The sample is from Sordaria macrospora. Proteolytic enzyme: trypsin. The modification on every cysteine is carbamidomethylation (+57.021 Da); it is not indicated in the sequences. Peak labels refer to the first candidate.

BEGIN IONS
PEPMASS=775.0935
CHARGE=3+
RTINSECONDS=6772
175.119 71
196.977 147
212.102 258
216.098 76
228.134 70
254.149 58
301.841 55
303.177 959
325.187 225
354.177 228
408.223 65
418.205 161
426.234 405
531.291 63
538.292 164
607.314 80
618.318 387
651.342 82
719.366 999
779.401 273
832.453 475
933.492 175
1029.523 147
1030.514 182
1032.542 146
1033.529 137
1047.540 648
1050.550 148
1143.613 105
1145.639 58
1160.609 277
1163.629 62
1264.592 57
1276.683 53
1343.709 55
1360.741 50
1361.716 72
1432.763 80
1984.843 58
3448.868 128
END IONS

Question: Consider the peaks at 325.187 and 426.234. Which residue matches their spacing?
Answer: Gap of 101.047 observed, consistent with residue mass 101.048 for threonine (T).

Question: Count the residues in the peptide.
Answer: It contains 21 residues.

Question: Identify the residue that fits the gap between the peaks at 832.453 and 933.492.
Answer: The gap is 101.039, which matches threonine (T), residue mass 101.048.

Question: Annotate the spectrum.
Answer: 175.12 (y1 +R) | 303.18 (y2 +Q) | 418.21 (y3 +D) | 531.29 (y4 +I) | 618.32 (y5 +S) | 719.37 (y6 +T) | 832.45 (y7 +L) | 933.49 (y8 +T) | 1047.54 (y9 +N) | 1360.74 (y12 +SLL) | 212.10 (b2 +PN) | 325.19 (b3 +L) | 426.23 (b4 +T) | 651.34 (b6 +PQ) | 779.40 (b7 +Q) | 1050.55 (b10 +LAS) | 1163.63 (b11 +L) | 1029.52 (y9-H2O) | 1030.51 (y9-NH3) | 1343.71 (y12-NH3) | 408.22 (b4-H2O) | 1032.54 (b10-H2O) | 1033.53 (b10-NH3) | 1145.64 (b11-H2O) | 216.10 (int(NT)) | 228.13 (int(NL)) | 354.18 (int(PQQ))

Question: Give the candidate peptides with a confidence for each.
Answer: PNLTPQQLASLLNTLTSIDQR (firm)